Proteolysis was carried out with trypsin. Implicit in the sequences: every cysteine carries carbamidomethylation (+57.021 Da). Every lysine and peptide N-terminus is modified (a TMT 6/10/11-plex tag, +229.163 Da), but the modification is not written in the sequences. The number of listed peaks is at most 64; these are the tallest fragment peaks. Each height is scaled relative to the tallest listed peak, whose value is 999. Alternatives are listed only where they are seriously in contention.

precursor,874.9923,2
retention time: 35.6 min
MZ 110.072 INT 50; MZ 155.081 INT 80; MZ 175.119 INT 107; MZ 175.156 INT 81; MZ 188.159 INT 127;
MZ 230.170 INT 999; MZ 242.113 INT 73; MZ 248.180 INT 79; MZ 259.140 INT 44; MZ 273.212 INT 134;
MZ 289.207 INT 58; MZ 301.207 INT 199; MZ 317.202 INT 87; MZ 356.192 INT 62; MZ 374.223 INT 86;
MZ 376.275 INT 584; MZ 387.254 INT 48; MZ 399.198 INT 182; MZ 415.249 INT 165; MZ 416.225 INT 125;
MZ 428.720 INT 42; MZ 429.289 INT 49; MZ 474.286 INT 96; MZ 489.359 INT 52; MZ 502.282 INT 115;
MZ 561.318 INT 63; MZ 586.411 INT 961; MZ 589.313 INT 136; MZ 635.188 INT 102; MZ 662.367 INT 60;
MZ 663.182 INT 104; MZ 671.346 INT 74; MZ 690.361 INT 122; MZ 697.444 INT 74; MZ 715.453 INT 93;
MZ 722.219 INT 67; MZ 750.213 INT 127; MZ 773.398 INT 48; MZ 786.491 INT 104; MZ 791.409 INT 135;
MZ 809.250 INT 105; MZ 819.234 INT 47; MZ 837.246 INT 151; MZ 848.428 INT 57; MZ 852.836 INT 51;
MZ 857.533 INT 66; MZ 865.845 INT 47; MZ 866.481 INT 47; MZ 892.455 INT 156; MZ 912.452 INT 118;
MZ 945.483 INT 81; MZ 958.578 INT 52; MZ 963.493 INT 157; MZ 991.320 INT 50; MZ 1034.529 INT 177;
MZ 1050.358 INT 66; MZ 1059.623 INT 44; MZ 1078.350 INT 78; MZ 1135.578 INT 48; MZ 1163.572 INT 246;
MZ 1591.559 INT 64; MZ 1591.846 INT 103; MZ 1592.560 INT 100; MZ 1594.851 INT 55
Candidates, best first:
* ANSSTTTAAEPLK, probability 99%
Elemental formula: C69[13C]8H131N17[15N]2O26 | Calculated mass: 1747.9722 Da | Precursor error: -1.2 ppm | Intensity explained: 64% | Bond coverage: 12 of 12 | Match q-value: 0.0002 | Neutral mass: 1747.970 Da | Order not shown by the fragments: none
Assigned peaks:
- 230.170: intact tag
- 273.212: a1
- 301.207: b1
- 376.275: y1
- 387.254: a2
- 415.249: b2
- 474.286: a3
- 489.359: y2
- 502.282: b3
- 561.318: a4
- 586.411: y3
- 589.313: b4
- 662.367: a5
- 690.361: b5
- 697.444: y4-H2O
- 715.453: y4
- 773.398: b6-H2O
- 786.491: y5
- 791.409: b6
- 857.533: y6
- 866.481: precursor-NH3(2+)
- 892.455: b7
- 945.483: b8-H2O
- 958.578: y7
- 963.493: b8
- 1034.529: b9
- 1059.623: y8
- 1135.578: a10
- 1163.572: b10